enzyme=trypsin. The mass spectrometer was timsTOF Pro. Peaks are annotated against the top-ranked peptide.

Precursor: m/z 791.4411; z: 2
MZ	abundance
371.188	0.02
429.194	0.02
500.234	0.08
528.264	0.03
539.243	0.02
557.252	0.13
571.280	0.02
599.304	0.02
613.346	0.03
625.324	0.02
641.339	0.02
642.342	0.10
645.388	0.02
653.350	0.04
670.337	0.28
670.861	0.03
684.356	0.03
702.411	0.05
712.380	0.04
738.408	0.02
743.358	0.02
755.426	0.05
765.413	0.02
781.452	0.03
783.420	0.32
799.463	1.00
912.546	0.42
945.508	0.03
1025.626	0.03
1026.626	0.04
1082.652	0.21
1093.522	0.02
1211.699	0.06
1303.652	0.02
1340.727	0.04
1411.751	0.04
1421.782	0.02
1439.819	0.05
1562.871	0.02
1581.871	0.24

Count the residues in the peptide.
Peptide length = 17 residues.

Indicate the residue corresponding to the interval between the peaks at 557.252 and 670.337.
It works out to 113.085, which fits leucine or isoleucine (L/I) (residue mass 113.084).

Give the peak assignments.
371.188 b4 | 429.194 AVEE internal | 500.234 b5 | 539.243 b6-H2O | 557.252 b6 | 642.342 a7 | 645.388 y7 | 670.337 b7 | 670.861 y14²⁺ | 702.411 y8 | 755.426 a8 | 765.413 b8-H2O | 781.452 y9-H2O | 783.420 b8 | 799.463 y9 | 912.546 y10 | 1025.626 y11 | 1082.652 y12 | 1211.699 y13 | 1340.727 y14 | 1421.782 y15-H2O | 1439.819 y15 | 1581.871 parent

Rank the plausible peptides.
  AAVEEGILPGGGTGLLK (confidence 99%)

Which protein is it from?
Heat shock protein 60 (PDIGIT_LOCUS6736, A0A9W4UG47), residues 437 to 453.